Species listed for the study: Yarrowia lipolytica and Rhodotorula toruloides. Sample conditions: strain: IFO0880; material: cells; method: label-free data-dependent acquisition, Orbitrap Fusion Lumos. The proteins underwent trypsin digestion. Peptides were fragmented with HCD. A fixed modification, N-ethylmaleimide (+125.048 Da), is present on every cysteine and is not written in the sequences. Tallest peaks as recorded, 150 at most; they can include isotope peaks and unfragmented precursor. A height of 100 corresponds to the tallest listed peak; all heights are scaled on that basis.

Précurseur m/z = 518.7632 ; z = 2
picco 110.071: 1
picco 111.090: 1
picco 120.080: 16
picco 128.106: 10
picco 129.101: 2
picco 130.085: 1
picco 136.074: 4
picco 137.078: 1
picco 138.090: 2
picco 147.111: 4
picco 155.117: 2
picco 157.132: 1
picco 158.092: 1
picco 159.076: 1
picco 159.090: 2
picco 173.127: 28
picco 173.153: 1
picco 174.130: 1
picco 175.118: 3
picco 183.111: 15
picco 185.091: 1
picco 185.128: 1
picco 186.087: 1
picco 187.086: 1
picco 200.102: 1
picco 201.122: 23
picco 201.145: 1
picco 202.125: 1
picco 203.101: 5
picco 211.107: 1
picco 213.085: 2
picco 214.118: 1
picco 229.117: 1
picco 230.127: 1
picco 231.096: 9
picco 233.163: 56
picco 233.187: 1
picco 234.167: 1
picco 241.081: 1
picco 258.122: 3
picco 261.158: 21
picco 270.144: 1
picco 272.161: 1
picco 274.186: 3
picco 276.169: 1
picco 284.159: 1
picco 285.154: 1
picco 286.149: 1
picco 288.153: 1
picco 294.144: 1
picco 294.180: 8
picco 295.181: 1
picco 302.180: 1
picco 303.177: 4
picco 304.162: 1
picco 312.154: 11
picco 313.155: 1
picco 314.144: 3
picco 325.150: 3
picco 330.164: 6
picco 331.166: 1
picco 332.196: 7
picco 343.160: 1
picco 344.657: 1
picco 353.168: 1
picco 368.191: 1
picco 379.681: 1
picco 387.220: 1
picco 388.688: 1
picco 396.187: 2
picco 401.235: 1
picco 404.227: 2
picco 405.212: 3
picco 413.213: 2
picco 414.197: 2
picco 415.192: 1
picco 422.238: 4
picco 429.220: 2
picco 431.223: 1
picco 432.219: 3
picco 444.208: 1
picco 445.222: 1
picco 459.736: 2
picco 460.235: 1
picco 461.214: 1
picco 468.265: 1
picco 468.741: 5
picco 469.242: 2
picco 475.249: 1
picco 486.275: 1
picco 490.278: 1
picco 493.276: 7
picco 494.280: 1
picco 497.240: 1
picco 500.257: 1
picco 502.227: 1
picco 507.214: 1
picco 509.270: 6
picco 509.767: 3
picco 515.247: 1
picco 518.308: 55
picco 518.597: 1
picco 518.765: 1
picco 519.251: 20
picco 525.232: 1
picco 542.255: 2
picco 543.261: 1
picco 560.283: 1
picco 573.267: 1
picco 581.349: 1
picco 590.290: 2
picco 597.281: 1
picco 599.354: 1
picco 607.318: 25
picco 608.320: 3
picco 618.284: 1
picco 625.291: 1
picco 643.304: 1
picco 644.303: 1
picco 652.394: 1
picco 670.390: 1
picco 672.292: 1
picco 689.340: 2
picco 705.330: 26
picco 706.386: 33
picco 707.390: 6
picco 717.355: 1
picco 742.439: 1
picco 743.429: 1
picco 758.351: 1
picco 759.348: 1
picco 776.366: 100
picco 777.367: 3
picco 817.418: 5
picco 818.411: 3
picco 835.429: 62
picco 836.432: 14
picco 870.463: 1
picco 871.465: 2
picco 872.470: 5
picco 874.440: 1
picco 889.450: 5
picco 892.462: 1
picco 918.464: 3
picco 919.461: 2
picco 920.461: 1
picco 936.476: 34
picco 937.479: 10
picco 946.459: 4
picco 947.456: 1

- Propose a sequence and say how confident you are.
  FIAWSEQR 98%

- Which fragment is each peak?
  * 120.08 = imm F
* 158.09 = y1-NH3
* 159.09 = imm W
* 175.12 = y1
* 233.16 = a2
* 234.17 = a2+i
* 261.16 = b2
* 286.15 = y2-NH3
* 303.18 = y2
* 332.20 = b3
* 344.66 = y5-NH3^2
* 353.17 = y5^2
* 379.68 = y6-H2O^2
* 388.69 = y6^2
* 415.19 = y3-NH3
* 432.22 = y3
* 502.23 = y4-NH3
* 518.77 = p^2
* 705.33 = y5
* 758.35 = y6-H2O
* 776.37 = y6
* 777.37 = y6+i
* 889.45 = y7

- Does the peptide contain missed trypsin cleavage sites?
  Zero missed sites.

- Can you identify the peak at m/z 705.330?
  The ion observed at m/z 705.330 is y5. It represents the last 5 residues (WSEQR), charge 1+.